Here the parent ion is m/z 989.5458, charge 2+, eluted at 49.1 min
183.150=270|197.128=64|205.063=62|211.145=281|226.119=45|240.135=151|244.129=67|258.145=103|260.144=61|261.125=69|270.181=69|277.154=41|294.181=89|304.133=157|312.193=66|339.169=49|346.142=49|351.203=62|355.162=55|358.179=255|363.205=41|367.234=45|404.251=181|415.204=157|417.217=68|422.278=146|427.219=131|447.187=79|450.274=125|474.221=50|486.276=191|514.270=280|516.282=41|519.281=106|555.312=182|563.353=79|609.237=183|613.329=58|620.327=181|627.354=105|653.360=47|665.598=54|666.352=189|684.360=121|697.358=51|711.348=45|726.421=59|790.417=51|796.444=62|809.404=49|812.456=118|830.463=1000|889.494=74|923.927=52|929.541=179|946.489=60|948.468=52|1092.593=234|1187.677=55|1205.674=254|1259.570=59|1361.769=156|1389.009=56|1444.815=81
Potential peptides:
1) MKPLM(ox)GVIYVPLTDKEK (0.55)
2) M(ox)KPLMGVIYVPLTDKEK (0.45)
Protein: Protein-L-isoaspartate(D-aspartate) O-methyltransferase (PCMT1, P22061); Observed mass: 1977.077 Da
Annotation for the first candidate:
- y2-18, 258.145
- b2, 260.144
- int(GVI), 270.181
- int(PLT-18), 294.181
- int(M(ox)GV), 304.133
- int(PLT), 312.193
- int(PLM(ox)), 358.179
- y3, 404.251
- int(PLM(ox)G), 415.204
- int(LM(ox)GV), 417.217
- int(PLTD), 427.219
- int(TDKE), 474.221
- int(KPLM(ox)), 486.276
- int(PLM(ox)GV), 514.270
- b9-18^2, 516.282
- y4, 519.281
- int(PLTDK), 555.312
- y5, 620.327
- int(PLM(ox)GVI), 627.354
- int(PLTDKE), 684.360
- y7-18, 812.456
- y7, 830.463
- y8, 929.541
- y9, 1092.593
- y10-18, 1187.677
- y10, 1205.674
- y12, 1361.769
- y13-64, 1444.815

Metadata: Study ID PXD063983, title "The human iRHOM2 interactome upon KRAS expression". Sample source (organism): Homo sapiens. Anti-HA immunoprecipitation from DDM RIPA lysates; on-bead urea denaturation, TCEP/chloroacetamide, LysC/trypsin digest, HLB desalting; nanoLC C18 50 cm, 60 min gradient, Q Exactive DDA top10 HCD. Recorded for this sample: material: cells (anti-HA immunoprecipitate); genotype: HA-iRhom2 wild type; treatment: GFP control; medium: DMEM high glucose with 10% FBS; extract: anti-HA pull-down, on-bead tryptic digest. Digest: trypsin. Fragmentation was carried out by HCD, with Q Exactive as the instrument.